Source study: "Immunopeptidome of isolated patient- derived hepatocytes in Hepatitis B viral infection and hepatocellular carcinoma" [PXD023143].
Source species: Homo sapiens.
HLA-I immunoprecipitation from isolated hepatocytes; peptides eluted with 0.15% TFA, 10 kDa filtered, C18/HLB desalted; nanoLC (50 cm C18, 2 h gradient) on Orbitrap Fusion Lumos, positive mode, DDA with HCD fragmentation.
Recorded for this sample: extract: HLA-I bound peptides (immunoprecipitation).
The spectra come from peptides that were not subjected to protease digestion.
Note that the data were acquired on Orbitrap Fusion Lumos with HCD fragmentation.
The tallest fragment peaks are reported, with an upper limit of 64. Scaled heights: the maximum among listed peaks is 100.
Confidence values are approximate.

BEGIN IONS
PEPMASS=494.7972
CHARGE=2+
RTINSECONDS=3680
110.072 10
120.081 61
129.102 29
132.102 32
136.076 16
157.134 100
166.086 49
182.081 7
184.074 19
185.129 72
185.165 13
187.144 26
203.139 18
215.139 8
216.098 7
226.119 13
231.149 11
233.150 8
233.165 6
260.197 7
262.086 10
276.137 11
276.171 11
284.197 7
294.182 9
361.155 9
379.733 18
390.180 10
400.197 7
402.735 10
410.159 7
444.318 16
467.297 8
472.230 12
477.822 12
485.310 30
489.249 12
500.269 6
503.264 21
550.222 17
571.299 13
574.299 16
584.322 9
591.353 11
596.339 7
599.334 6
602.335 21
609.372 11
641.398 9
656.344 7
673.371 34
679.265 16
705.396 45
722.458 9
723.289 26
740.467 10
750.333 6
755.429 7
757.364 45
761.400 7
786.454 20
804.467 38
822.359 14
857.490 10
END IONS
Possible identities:
  ALVNM(ox)KLAL - high, 99%
Modifications: oxidation on M5
Formula: C44H81N11O12S
Matched intensity: 44%
Bond coverage: 7 of 8
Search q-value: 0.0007
Protein: Cytochrome P450 3A7 (CYP3A7, P24462)
Residues: 448-456
Observed mass: 987.580 Da
Order not shown by the fragments: A1-L2
What each peak is:
132.10: y1
157.13: a2
185.13: b2
203.14: y2
284.20: b3
361.16: internal VNM(ox)
390.18: internal NM(ox)K
402.74: y7^2
444.32: y4
489.25: internal VNM(ox)K
503.26: internal NM(ox)KL
591.35: y5
609.37: b6-CH4SO
641.40: y6-CH4SO
656.34: b6-NH3
673.37: b6
705.40: y6
722.46: b7-CH4SO
740.47: y7-CH4SO
786.45: b7
804.47: y7
857.49: b8
Looks chimeric with: RWEVADLQPQLK (3+, m/z 494.94): y2 260.20, b3 472.23, y4 485.31, b4 571.30, b6 757.36